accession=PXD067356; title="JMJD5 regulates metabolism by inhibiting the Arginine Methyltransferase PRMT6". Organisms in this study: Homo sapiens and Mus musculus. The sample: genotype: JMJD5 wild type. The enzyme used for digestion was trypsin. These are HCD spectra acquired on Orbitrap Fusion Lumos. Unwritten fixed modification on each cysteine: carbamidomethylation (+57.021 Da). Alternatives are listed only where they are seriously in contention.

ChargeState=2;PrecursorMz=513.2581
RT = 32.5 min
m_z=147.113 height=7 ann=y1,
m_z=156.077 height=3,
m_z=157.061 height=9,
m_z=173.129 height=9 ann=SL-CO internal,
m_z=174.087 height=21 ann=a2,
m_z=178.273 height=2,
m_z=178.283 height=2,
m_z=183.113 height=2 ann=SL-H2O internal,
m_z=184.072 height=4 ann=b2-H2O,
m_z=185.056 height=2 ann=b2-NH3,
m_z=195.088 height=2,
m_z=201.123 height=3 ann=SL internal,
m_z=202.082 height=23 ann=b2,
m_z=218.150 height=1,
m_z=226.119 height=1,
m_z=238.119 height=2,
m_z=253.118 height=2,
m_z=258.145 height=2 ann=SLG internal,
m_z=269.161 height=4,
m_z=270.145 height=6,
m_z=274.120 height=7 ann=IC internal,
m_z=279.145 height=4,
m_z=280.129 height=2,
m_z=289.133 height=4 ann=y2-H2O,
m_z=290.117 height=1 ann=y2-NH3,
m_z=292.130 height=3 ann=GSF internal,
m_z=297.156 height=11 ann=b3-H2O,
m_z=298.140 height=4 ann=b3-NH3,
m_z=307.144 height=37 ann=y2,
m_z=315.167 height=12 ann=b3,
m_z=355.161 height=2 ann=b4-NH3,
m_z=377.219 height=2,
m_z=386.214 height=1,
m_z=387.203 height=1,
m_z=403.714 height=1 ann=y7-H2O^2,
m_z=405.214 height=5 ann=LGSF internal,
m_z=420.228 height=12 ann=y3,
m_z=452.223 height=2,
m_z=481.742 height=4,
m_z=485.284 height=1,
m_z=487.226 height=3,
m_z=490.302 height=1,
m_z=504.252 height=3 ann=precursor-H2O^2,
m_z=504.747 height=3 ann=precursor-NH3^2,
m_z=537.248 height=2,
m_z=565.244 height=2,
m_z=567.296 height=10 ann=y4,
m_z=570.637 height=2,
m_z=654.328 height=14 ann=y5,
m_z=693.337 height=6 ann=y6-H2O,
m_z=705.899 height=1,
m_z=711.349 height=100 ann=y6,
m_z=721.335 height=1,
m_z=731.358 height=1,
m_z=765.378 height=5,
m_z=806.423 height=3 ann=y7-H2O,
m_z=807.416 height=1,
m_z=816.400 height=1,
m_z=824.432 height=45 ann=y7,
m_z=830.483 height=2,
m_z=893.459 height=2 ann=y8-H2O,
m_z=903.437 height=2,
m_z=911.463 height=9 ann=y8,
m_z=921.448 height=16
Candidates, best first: {"NSLGSFICK": 0.99}
PTMs: only the fixed ones
Theoretical neutral mass: 1024.5012 Da
Mass error: +0.5 ppm
Intensity explained: 79%
Bonds covered: 8 of 8
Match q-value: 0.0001
Source protein: Mediator of RNA polymerase II transcription subunit 8 (MED8, Q96G25)
Location: 24-32
Taxon: Homo sapiens